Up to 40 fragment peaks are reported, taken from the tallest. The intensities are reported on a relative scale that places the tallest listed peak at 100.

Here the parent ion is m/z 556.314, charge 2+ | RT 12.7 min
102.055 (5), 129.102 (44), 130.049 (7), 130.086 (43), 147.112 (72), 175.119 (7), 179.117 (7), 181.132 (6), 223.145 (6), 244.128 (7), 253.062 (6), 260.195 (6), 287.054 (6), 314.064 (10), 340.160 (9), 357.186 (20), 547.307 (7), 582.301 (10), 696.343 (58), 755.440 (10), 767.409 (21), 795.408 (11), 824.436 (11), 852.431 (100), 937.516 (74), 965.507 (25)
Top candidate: [Acetyl]-SARPQNVGIK [99%]
Mods: acetylation on the N-terminus
Explained intensity: 91%
Bonds covered: 7 of 9
Protein: Hydroxymethylglutaryl-CoA synthase erg13B (erg13B, Q4WXT8)
Location: 2-11
Neutral mass: 1110.613 Da
Fragment annotation: 852.431 [b8], 937.516 [a9], 147.112 [y1], 696.343 [b6], 129.102 [y1-H2O], 130.086 [y1-NH3], 965.507 [b9], 767.409 [a7], 357.186 [b3], 824.436 [a8], 795.408 [b7], 755.440 [y7], 582.301 [b5], 340.160 [b3-NH3], 547.307 [precursor-H2O 2+], 130.049 [b1], 260.195 [y2], 102.055 [a1]

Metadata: The peptides come from proteins digested with trypsin. The data come from Q Exactive.